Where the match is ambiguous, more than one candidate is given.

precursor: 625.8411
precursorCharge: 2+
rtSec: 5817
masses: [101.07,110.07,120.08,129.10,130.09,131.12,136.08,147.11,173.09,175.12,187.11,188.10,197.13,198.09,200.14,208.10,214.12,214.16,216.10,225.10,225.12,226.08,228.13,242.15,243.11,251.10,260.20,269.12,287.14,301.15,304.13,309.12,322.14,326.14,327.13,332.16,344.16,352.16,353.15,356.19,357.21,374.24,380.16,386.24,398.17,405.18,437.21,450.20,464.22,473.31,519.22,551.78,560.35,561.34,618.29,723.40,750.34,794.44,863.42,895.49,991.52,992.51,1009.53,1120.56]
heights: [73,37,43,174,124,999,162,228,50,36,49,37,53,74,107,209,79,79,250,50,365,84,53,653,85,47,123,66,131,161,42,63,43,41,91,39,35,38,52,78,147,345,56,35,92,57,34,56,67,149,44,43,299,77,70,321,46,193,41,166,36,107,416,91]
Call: LQNTAYSVNIK (prob. 99%)
Formula: C55H91N15O18
Theoretical neutral mass: 1249.6667 Da
Share of listed intensity explained: 71%
Bonds covered: 9 of 10
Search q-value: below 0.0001
Protein: Hydantoinase B/oxoprolinase (L490_2794, A0ABR4RJK1)
Position in protein: 711-721
Protein's organism: Bordetella bronchiseptica
Order taken from the database: L1-Q2
Peak annotations: 101.07 is immonium Q; 129.10 is y1-H2O+; 130.09 is y1-NH3+; 136.08 is immonium Y; 147.11 is y1+; 173.09 is internal TA; 187.11 is internal SV; 188.10 is internal NT-CO; 198.09 is internal NT-H2O; 200.14 is internal NI-CO; 214.12 is internal VN; 214.16 is a2+; 216.10 is internal NT; 225.12 is b2-NH3+; 228.13 is internal NI; 242.15 is b2+; 243.11 is internal QN; 251.10 is internal YS; 260.20 is y2+; 269.12 is internal NTA-H2O; 287.14 is internal NTA; 301.15 is internal SVN; 304.13 is internal AYS-H2O; 322.14 is internal AYS; 326.14 is internal QNT-H2O; 344.16 is internal QNT; 356.19 is b3+; 357.21 is y3-NH3+; 374.24 is y3+; 450.20 is internal NTAY; 464.22 is internal YSVN; 473.31 is y4+; 560.35 is y5+; 723.40 is y6+; 794.44 is y7+; 895.49 is y8+; 991.52 is y9-H2O+; 992.51 is y9-NH3+; 1009.53 is y9+; 1120.56 is y10-NH3+

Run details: Organism: Bordetella bronchiseptica. Recorded for this sample: material: cells; medium: Stainer-Scholte medium. Peptides were generated by digestion with trypsin. Spectrometer: Q Exactive.